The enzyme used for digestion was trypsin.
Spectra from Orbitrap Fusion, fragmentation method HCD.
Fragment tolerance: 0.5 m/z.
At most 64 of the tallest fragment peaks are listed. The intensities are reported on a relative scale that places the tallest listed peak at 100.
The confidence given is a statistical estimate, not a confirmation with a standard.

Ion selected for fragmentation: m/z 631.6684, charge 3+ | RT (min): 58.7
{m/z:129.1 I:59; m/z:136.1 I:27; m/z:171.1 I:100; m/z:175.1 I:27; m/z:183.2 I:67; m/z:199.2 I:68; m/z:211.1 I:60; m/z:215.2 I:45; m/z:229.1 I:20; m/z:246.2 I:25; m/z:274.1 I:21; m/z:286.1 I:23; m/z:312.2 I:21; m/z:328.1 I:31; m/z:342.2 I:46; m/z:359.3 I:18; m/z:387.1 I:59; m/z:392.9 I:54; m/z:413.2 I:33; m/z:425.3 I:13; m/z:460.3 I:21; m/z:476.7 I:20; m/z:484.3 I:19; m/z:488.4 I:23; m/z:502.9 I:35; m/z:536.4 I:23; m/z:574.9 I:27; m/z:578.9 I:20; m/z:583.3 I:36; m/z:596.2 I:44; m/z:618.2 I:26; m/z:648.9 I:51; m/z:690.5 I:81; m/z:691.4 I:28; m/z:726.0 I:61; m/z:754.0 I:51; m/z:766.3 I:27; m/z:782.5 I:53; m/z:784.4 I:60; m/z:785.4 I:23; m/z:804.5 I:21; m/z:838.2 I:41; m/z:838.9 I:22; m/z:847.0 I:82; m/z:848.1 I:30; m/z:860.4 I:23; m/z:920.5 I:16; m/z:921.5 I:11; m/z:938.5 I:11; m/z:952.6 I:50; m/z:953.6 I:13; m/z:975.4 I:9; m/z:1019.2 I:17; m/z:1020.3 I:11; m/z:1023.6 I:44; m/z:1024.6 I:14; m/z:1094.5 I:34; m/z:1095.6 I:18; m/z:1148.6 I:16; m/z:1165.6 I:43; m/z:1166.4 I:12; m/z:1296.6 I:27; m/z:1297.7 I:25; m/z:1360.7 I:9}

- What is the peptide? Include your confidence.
  GDITPLMAAANGGHVEIVK
Assignment confidence: 99%
Competing matches: none

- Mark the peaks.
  {"b4": 387.1, "y1-H2O": 129.1, "y13++": 648.9, "y15++": 754.0, "y9": 952.6, "y10": 1023.6, "y12": 1165.6, "y8": 838.2, "y12++": 583.3, "y11": 1094.5, "y13": 1296.6, "y13 isotope": 1297.7, "y2": 246.2, "b3": 286.1, "y4": 488.4, "y16++": 804.5, "y9++": 476.7, "y2-NH3": 229.1, "b5": 484.3, "y3": 359.3, "y11 isotope": 1095.6, "y12-NH3": 1148.6, "y10 isotope": 1024.6, "y9 isotope": 953.6, "y12 isotope": 1166.4}

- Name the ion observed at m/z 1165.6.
  It is y12 at m/z 1165.6: the last 12 residues (AAANGGHVEIVK), charge 1+.

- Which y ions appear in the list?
  y2, y3, y4, y8, y9, y10, y11, y12, y13, y15 and y16.

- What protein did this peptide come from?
  Ankyrin repeat domain-containing protein 17 (LOC108704484, A0A8J1M1Q9), residues 297 to 315 (other genes whose proteins hold it: 2).